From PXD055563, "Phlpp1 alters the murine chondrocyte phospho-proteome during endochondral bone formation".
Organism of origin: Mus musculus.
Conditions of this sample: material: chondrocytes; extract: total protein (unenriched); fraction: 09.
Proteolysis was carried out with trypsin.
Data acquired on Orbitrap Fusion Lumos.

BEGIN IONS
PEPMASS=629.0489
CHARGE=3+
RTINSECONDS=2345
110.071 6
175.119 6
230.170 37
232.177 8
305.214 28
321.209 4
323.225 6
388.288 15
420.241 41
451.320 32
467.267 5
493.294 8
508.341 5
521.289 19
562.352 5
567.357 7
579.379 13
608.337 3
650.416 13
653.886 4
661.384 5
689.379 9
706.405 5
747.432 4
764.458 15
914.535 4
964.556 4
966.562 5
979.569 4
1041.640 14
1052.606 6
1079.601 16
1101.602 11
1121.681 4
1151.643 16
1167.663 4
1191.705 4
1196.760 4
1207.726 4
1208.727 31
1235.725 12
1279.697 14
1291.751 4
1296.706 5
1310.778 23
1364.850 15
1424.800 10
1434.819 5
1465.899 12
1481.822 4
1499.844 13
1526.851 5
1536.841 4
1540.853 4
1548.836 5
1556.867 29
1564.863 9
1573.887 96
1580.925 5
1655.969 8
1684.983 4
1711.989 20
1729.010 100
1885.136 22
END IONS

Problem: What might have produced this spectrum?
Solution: (+304.21)-DTPAK(+304.21)NAQK(+304.21) (almost certain)

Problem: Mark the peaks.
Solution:
  420.241 b1+
  451.320 y1+
  305.214 whole tag
  1885.136 precursor+
  521.289 b2+
  764.458 y4+
  1364.850 y7+
  579.379 y2+
  650.416 y3+
  1465.899 y8+
  1235.725 b6+
  689.379 b4+
  493.294 a2+
  661.384 a4+
  562.352 y2-NH3+
  1434.819 b8+
  653.886 b7++
  1207.726 a6+
  1121.681 b5+
  747.432 y4-NH3+
  914.535 int. PAK(+304.21)NAQ
  1196.760 y5+

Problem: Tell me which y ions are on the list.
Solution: y1, y2, y3, y4, y5, y7 and y8.